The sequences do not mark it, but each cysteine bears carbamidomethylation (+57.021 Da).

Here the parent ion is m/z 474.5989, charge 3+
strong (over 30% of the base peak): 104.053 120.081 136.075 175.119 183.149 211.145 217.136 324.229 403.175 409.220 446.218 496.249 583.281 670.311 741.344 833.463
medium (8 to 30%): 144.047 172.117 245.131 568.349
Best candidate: MLPLLLASSSAYR, probability 99%
Elemental formula: C64H108N16O18S | Theoretical neutral mass: 1420.7748 Da | Mass error: +0.0 ppm | Share of listed intensity explained: 71% | Bonds covered: 8 of 12 | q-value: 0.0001 | Precursor neutral mass: 1420.775 Da | Residues whose order the peaks leave open: M1-L2, P3-L5, A11-Y12
Interpreted peaks: y1 at 175.119 | y3 at 409.220 | y4 at 496.249 | y5 at 583.281 | y6 at 670.311 | y7 at 741.344 | b2 at 245.131 | b5 at 568.349 | a2 at 217.136 | LP-CO internal at 183.149 | LP internal at 211.145 | LPL internal at 324.229 | Imm-M at 104.053 | Imm-Y at 136.075

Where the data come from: The biological material was derived from Pseudomonas putida KT2440. Experimental condition: strain: PaW85 (KT2440 isogenic); material: whole cells; genotype: rluA deletion; medium: M9 glucose + casamino acids; time: mid-log phase. The proteins had been digested by trypsin. MS/MS acquired on LTQ Orbitrap XL.